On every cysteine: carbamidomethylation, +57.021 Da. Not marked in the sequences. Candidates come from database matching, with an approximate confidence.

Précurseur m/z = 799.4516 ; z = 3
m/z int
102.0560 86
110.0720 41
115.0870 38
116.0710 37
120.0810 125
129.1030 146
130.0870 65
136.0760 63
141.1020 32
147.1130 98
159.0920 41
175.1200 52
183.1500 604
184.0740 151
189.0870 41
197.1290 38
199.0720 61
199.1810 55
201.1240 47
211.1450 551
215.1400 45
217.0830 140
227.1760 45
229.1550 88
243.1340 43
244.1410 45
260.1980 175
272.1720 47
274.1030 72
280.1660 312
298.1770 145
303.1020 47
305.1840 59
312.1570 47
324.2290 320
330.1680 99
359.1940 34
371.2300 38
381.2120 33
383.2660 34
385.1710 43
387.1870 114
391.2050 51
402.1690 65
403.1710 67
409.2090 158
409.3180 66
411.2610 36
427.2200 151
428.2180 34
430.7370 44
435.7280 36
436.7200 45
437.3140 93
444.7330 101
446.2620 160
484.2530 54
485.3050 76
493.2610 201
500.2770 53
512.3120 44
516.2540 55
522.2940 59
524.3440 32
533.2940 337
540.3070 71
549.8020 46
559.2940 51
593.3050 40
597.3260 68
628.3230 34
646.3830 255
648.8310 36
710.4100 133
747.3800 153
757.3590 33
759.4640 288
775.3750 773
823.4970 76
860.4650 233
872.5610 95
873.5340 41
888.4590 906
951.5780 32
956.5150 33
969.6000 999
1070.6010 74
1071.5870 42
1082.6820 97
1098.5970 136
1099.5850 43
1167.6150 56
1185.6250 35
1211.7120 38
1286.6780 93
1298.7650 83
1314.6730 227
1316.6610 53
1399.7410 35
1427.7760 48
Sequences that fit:
1. SRFPASELPLSELPLLISGELK (99%)
Formula: C110H182N26O33
Mass error: -1.4 ppm
Intensity explained: 81%
Bonds covered: 16 of 21
Protein match: Ser/Thr protein phosphatase (NCU09861, V5IL20)
Organism: Neurospora crassa
Precursor neutral mass: 2395.333 Da
Order not shown by the fragments: S1-R2, P4-A5, S6-E7, P14-L15, G19-E20
Peak annotations:
ion	m/z
Imm-E	102.06
Imm-F	120.08
y1-H2O+	129.10
y1-NH3+	130.09
y1+	147.11
int(LP-CO)	183.15
int(SE-CO)	189.09
int(SE-H2O)	199.07
int(LL-CO)	199.18
int(LS)	201.12
int(LP)	211.15
int(EL-CO)	215.14
int(SE)	217.08
int(LL)	227.18
int(EL)	243.13
b2+	244.14
y2+	260.20
int(SGE)	274.10
int(PLS-H2O)	280.17
int(PLS)	298.18
int(SEL-H2O)	312.16
int(LPL)	324.23
int(SEL)	330.17
y3-H2O+	371.23
int(PASE)	385.17
int(ISGE)	387.19
b3+	391.21
int(LPLS)	411.26
int(SELP)	427.22
b8-H2O++	435.73
int(LPLL)	437.31
b8++	444.73
y4+	446.26
b9-H2O++	484.25
y9++	485.31
b9++	493.26
int(PLLIS)	524.34
y5+	533.29
int(PLSEL)	540.31
b10++	549.80
b5+	559.29
b6-H2O+	628.32
y6+	646.38
b12-H2O++	648.83
a7+	747.38
b7-H2O+	757.36
y7+	759.46
b7+	775.38
a8+	860.47
b8+	888.46
y9-H2O+	951.58
y9+	969.60
a10+	1070.60
y10+	1082.68
b10+	1098.60
b11-H2O+	1167.62
b11+	1185.63
y11+	1211.71
a12+	1286.68
y12+	1298.77
b12+	1314.67

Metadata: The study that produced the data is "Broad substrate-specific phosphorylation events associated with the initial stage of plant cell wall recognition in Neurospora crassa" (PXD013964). Material from Neurospora crassa was analysed. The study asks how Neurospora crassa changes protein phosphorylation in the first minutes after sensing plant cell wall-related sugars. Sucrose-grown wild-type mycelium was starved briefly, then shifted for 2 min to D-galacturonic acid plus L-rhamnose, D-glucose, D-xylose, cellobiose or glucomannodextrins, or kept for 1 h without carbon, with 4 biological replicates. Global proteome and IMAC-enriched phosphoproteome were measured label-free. Sample conditions: strain: FGSC 2489; genotype: wild type; medium: Vogel's salts, pre-grown on 2% sucrose; treatment: cellobiose; dose: 0.5%; time: 2 minute. Digest: trypsin. Instrument of acquisition: Q Exactive.